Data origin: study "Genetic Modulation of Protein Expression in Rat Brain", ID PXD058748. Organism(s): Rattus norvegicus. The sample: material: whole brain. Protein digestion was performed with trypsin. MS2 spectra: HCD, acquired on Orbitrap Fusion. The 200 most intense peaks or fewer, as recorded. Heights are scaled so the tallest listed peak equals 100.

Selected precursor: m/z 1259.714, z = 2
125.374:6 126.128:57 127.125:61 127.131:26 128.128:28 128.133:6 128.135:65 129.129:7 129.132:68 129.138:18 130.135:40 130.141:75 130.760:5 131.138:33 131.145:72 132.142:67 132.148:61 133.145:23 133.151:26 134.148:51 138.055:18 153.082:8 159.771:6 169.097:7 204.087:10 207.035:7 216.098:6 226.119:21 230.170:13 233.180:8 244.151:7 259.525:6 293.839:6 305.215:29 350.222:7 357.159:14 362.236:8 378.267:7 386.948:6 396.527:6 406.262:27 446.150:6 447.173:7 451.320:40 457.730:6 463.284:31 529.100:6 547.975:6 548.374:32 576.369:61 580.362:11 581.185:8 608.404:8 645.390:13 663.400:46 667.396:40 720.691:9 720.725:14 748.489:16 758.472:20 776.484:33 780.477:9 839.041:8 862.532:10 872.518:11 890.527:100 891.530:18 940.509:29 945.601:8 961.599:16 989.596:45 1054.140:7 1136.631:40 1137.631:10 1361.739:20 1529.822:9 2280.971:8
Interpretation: (tmtpro)-TGISLNVPAPQPVC(cam)ISEK(tmtpro)
Estimated probability: 99%
Mods: a TMTpro tag on the N-terminus, carbamidomethylation on C14 and a TMTpro tag on K18
Formula: C99[13C]14H190N24[15N]4O33S
Calculated monoisotopic mass: 2517.4122 Da
Matched intensity: 87%
Order taken from the database: P8-A9, P10-Q11, P12-V13
Peak labels: 126.128 -> tag reporter | 127.125 -> tag reporter | 127.131 -> tag reporter | 128.128 -> tag reporter | 128.133 -> tag reporter | 128.135 -> tag reporter | 129.129 -> tag reporter | 129.132 -> tag reporter | 129.138 -> tag reporter | 130.135 -> tag reporter | 130.141 -> tag reporter | 131.138 -> tag reporter | 131.145 -> tag reporter | 132.142 -> tag reporter | 132.148 -> tag reporter | 133.145 -> tag reporter | 133.151 -> tag reporter | 134.148 -> tag reporter | 169.097 -> internal PA | 226.119 -> internal PQ | 305.215 -> cleaved tag | 357.159 -> internal PVC(cam) | 378.267 -> a1 | 406.262 -> b1 | 451.320 -> y1 | 463.284 -> b2 | 548.374 -> a3 | 576.369 -> b3 | 580.362 -> y2 | 645.390 -> b4-H2O | 663.400 -> b4 | 667.396 -> y3 | 748.489 -> a5 | 758.472 -> b5-H2O | 776.484 -> b5 | 780.477 -> y4 | 862.532 -> a6 | 872.518 -> b6-H2O | 890.527 -> b6 | 891.530 -> b6 isotope | 940.509 -> y5 | 961.599 -> a7 | 989.596 -> b7 | 1136.631 -> y7 | 1137.631 -> y7 isotope | 1361.739 -> y9 | 1529.822 -> y11